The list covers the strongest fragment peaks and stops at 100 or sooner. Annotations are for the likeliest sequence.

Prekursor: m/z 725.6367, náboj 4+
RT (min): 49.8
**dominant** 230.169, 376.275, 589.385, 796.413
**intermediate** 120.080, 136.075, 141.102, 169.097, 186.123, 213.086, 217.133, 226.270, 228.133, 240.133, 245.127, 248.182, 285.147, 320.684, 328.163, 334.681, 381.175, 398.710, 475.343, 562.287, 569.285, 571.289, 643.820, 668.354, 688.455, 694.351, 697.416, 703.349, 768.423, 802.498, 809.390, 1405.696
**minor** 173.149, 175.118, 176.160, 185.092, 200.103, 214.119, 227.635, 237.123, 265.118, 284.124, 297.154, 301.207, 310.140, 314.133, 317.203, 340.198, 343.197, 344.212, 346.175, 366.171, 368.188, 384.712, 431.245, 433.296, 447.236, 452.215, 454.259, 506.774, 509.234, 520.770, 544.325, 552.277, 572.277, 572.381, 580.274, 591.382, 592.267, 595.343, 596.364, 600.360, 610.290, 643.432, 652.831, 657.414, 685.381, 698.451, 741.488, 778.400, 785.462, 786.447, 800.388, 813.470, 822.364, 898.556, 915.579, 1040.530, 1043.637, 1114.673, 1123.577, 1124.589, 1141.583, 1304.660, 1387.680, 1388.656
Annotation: 376.275 (y1+ +K(+229.16)); 475.343 (y2+ +V); 589.385 (y3+ +N); 688.455 (y4+ +V); 802.498 (y5+ +N); 915.579 (y6+ +L); 1043.637 (y8+ +GA); 1114.673 (y9+ +A); 317.203 (b1+ +(+229.16)-S); 454.259 (b2+ +H); 227.635 (b2++); 569.285 (b3+ +D); 285.147 (b3++); 668.354 (b4+ +V); 334.681 (b4++); 796.413 (b5+ +Q); 398.710 (b5++); 447.236 (b6++ +P); 1040.530 (b7+ +F); 520.770 (b7++); 1141.583 (b8+ +T); 571.289 (b8++); 652.831 (b9++ +Y); 1405.696 (b10+ +T); 703.349 (b10++); 809.390 (b12++ +PD); 785.462 (y5-NH3+); 898.556 (y6-NH3+); 778.400 (b5-H2O+); 1123.577 (b8-H2O+); 562.287 (b8-H2O++); 643.820 (b9-H2O++); 1387.680 (b10-H2O+); 1388.656 (b10-NH3+); 800.388 (b12-H2O++); 768.423 (a5+); 141.102 (internal PA-CO); 169.097 (internal PA); 185.092 (internal PD-CO); 186.123 (internal NV-CO); 200.103 (internal AAG); 213.086 (internal PD); 214.119 (internal NV); 217.133 (internal PF-CO); 228.133 (internal VQ); 237.123 (internal TY-CO); 240.133 (internal PAA); 245.127 (internal PF); 265.118 (internal TY); 284.124 (internal DPA); 297.154 (internal PAAG); 310.140 (internal PDP); 314.133 (internal TPD); 328.163 (internal NVN); 346.175 (internal PFT); 381.175 (internal PDPA); 452.215 (internal PDPAA); 509.234 (internal PDPAAG); 120.080 (immonium F); 136.075 (immonium Y); 230.169 (cleaved tag); 1124.589 (b8-H2O+ iso1)
Best hit: (+229.16)-SHDVQPFTYTPDPAAGALNVNVK(+229.16)
Probability: 99%
Elemental formula: C125[13C]8H205N31[15N]2O39
Precursor error: -3.6 ppm
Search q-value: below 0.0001
From protein: Isoform D of Nuclear factor of activated T-cells 5 (NFAT5, O94916-4)
Protein's organism: Homo sapiens
Observed mass: 2898.518 Da

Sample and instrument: Organism of origin: Homo sapiens. The sample: strain: SaOS-2; material: osteosarcoma cells; tmt mix: MST4 overexpression and empty vector control, three replicates each. Protease for the digest: trypsin. These are HCD spectra acquired on Orbitrap Fusion.